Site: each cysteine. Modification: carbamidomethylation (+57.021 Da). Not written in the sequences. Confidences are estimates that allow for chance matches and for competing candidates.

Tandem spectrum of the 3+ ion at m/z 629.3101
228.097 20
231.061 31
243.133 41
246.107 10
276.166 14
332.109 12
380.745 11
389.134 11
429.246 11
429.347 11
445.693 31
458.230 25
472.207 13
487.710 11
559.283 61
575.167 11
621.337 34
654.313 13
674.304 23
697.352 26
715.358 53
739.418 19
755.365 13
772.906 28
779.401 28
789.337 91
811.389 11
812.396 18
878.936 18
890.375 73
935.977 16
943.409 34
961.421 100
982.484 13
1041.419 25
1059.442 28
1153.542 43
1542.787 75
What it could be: {"TSGLGIADPIATN(+0.98)DTPEGR": "high, 90%"}
Formula: C78H128N22O32; Error: +1.0 ppm; Bonds covered: 8 of 18; Protein: Outer membrane protein OmpA (SAMN05444388_103241, A0A1M5KWV7); Location: 187-205; Protein's organism: Flavobacterium johnsoniae; Measured neutral mass: 1884.908 Da; Order not fixed by the main ion series: T1-G3, L4-D8, P9-I10, P16-R19
Matched peaks: b3-H2O (228.097) | int N(+0.98)D (231.061) | b3 (246.107) | int TN(+0.98)D (332.109) | y8++ (445.693) | y4 (458.230) | y9-H2O++ (472.207) | y5 (559.283) | y6 (674.304) | b8-H2O (697.352) | b8 (715.358) | y15-H2O++ (755.365) | y7 (789.337) | y16-NH3++ (812.396) | y8 (890.375) | y9-H2O (943.409) | y9 (961.421) | y11-H2O (1153.542)

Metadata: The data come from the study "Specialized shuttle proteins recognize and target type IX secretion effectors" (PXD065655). In terms of species, the sample is from Flavobacterium johnsoniae. Peptides were produced with trypsin as the protease. MS/MS acquired on Q Exactive Plus. Fragment m/z values are singly charged equivalents where a charge could be assigned, and as recorded otherwise.